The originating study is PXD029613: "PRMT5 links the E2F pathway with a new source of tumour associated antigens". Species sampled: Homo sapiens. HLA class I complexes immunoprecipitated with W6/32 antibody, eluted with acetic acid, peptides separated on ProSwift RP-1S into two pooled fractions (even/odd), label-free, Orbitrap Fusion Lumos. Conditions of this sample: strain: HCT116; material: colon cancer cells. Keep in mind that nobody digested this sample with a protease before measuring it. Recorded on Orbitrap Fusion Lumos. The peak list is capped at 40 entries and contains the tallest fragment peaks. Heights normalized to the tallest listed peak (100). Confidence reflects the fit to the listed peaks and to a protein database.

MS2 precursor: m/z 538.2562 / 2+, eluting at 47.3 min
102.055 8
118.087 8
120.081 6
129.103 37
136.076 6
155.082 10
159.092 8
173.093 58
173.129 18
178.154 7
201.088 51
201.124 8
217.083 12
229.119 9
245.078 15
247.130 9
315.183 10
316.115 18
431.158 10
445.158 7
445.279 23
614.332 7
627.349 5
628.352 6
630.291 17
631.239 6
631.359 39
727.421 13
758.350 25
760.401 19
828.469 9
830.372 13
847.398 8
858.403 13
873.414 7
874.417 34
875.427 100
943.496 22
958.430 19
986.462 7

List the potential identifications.
AEDEWKAQV (99%)

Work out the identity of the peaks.
875.427 y(7), 173.093 a(2), 201.088 b(2), 631.359 y(5), 445.279 y(4), 958.430 b(8), 760.401 y(6), 316.115 b(3), 245.078 ED internal, 858.403 y(7)-NH3, 830.372 b(7), 217.083 ED-CO internal, 315.183 WK internal, 431.158 DEW internal, 229.119 y(2)-NH3, 159.092 W immonium, 118.087 y(1), 102.055 E immonium, 445.158 b(4), 986.462 y(8)-H2O, 614.332 y(5)-NH3, 631.239 b(5)

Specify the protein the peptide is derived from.
Nuclear mitotic apparatus protein 1 (NUMA1, Q14980), residues 1205 to 1213.

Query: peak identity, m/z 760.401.
The ion at m/z 760.401 is y(6), corresponding to the last 6 residues (EWKAQV), charge 1+.

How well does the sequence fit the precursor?
That is an error of -0.3 ppm, since the calculated m/z is 538.2564.

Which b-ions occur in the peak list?
b2, b3, b4, b5, b7 and b8.